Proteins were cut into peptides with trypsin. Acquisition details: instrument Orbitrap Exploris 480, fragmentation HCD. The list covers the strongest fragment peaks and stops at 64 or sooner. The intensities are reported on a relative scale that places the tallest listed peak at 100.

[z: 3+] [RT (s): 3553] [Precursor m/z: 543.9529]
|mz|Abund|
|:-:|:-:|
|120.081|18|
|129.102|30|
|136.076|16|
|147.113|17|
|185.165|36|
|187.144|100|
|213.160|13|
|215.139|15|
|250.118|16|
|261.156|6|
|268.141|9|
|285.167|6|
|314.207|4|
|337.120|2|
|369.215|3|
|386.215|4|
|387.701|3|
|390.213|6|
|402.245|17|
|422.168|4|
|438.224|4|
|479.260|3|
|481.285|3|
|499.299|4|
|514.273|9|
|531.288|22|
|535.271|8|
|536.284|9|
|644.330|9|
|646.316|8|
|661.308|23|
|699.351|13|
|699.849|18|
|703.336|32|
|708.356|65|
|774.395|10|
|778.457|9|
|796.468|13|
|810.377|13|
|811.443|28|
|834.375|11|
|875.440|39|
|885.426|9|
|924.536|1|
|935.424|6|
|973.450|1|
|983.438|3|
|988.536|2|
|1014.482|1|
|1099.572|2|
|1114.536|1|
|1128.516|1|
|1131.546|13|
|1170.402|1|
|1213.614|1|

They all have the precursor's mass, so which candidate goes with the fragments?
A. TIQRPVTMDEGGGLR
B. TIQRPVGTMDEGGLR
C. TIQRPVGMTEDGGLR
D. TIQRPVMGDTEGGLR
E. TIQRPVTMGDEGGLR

Selected: E, TIQRPVTMGDEGGLR. How many b and y ions match? 10 for A, 10 for B, 8 for C, 9 for D and 12 for E.

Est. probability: 0.99
Peak identities: 187.144 = a_2; 708.356 = y_13^2; 703.336 = y_7; 531.288 = y_5; 699.849 = y_13-NH3^2; 402.245 = y_4; 215.139 = b_2; 796.468 = b_7; 1131.546 = y_11; 699.351 = y_13-H2O^2; 834.375 = y_8; 644.330 = y_12^2; 778.457 = b_7-H2O; 646.316 = y_6; 285.167 = internal QR; 935.424 = y_9; 499.299 = b_4; 481.285 = b_4-H2O